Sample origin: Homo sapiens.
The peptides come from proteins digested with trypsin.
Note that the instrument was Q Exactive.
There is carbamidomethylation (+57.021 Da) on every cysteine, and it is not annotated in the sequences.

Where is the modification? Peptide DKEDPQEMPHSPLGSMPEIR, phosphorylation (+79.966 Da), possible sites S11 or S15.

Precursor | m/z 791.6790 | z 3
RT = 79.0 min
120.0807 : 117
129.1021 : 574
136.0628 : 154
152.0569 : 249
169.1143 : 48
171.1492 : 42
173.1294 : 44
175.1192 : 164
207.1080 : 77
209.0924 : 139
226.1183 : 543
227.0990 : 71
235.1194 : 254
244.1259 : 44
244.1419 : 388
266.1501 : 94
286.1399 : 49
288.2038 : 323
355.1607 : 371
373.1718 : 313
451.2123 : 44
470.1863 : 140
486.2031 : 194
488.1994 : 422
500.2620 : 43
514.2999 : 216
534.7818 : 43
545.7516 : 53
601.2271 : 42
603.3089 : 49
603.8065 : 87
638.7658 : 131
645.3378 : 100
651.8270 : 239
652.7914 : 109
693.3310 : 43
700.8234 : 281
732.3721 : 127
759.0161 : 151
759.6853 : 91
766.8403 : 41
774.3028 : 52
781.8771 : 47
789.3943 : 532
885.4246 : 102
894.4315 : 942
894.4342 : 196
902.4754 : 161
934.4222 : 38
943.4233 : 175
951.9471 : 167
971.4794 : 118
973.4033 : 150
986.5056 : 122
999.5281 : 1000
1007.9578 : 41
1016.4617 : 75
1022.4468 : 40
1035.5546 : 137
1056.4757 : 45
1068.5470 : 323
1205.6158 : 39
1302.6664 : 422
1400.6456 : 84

The modification is on S11: DKEDPQEMPHS[+79.9663]PLGSMPEIR. Modification at S11 explains y7 at 789.3943, y8 at 902.4754 and y9 at 999.5281; modification at S15 does not.

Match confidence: secure
Marked peaks:
y9 999.5281
y16-H3PO4++ 894.4315
b2-H2O 226.1183
y7 789.3943
y12-H3PO4 1302.6664
b4 488.1994
b3-H2O 355.1607
y2 288.2038
y10-H3PO4 1068.5470
b3 373.1718
y12++ 700.8234
internal PH 235.1194
y4 514.2999
internal PQEM 486.2031
y16++ 943.4233
y17-H3PO4++ 951.9471
y1 175.1192
y8 902.4754
precursor-H3PO4+++ 759.0161
b8 973.4033
b4-H2O 470.1863
b11-H3PO4++ 638.7658
y6 732.3721
y5 645.3378
y12 1400.6456
y18-H3PO4++ 1016.4617
y11-H3PO4++ 603.3089
y14-H3PO4++ 781.8771
b2 244.1259
y10-H3PO4++ 534.7818
y11-H3PO4 1205.6158
y16-H2O++ 934.4222